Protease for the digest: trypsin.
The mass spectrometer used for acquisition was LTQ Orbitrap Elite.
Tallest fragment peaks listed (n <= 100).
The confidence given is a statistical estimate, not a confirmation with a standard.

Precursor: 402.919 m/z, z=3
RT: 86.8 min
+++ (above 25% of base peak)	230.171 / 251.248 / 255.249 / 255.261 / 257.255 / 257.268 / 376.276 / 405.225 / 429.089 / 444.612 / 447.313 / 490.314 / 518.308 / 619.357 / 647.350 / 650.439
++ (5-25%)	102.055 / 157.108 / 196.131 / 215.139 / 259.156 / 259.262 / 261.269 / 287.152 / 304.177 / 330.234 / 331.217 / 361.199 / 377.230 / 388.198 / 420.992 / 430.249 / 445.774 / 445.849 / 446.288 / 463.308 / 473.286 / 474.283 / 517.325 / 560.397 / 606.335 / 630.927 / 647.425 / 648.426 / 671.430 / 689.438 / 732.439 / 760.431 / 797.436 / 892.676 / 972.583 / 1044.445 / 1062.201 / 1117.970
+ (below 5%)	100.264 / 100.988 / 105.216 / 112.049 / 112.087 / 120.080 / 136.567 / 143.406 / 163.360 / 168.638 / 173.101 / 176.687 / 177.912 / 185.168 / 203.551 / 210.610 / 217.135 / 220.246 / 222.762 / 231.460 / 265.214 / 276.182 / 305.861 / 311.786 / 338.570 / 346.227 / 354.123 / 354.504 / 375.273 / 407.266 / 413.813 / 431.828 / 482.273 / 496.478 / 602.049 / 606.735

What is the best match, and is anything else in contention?
RFTIELAK[TMT6plex]
Assignment confidence: 99%

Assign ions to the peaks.
ion	m/z
y_1 +K[TMT6plex]	376.276
y_2 +A	447.313
y_3 +L	560.397
y_4 +E	689.438
b_2 +RF	304.177
b_3 +T	405.225
b_4 +I	518.308
b_5 +E	647.350
b_6 +L	760.431
y_4-H2O	671.430
b_2-NH3	287.152
b_3-NH3	388.198
a_2	276.182
a_3	377.230
a_4	490.314
a_5	619.357
a_6	732.439
imm E	102.055
imm R-NH3	112.087
imm F	120.080
intact tag	230.171

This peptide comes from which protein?
Glutamate dehydrogenase 1, mitochondrial (A0A3Q2CE89), residues 185 to 192 (other genes whose proteins hold it: 1).

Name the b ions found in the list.
b2, b3, b4, b5 and b6.